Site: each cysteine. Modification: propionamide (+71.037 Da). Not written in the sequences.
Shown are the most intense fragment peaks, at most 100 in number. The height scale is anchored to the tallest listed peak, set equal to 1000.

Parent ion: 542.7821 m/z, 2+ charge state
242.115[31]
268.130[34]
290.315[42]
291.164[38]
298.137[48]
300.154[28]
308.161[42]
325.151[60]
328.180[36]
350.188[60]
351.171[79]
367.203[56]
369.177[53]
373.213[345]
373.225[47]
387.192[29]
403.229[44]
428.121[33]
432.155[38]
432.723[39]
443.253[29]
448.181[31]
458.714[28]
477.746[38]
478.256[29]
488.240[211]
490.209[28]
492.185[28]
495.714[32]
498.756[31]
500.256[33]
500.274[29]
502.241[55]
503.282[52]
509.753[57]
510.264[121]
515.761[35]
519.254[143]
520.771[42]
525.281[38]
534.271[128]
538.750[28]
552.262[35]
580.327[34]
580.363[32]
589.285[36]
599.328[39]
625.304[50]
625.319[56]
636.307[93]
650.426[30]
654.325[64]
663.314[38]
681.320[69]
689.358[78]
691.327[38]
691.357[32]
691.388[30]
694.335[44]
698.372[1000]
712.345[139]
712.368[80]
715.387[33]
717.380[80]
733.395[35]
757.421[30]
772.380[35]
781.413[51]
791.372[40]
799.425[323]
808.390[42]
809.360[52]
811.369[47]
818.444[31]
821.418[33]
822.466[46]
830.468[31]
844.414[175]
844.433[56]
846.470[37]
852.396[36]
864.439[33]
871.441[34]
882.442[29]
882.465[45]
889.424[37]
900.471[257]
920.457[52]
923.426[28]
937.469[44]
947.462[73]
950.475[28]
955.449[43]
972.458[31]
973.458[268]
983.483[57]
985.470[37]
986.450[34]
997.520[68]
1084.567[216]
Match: SPTTPIDPEK - confident, 99%
Modifications: none; Chemical formula: C47H77N11O18; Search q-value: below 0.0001; Species: Homo sapiens; Observed mass: 1083.550 Da
Ion assignments: y3 +PEK at 373.213, y4 +D at 488.240, y6 +PI at 698.372, y7 +T at 799.425, y8 +T at 900.471, y9 +P at 997.520, b4 at 387.192, b7 +PID at 712.345, y7-H2O at 781.413, y8-H2O at 882.465, b3-H2O at 268.130, b4-H2O at 369.177, b7-H2O at 694.335, b9-H2O at 920.457, precursor-NH3++ at 534.271, PTTPID internal at 625.319

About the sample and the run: organism=Homo sapiens. Sample details: material: cerebral cortex; clinical group: chronic traumatic encephalopathy; extract: sarkosyl-insoluble fraction. The protease here was trypsin. The measurements were made on timsTOF Pro.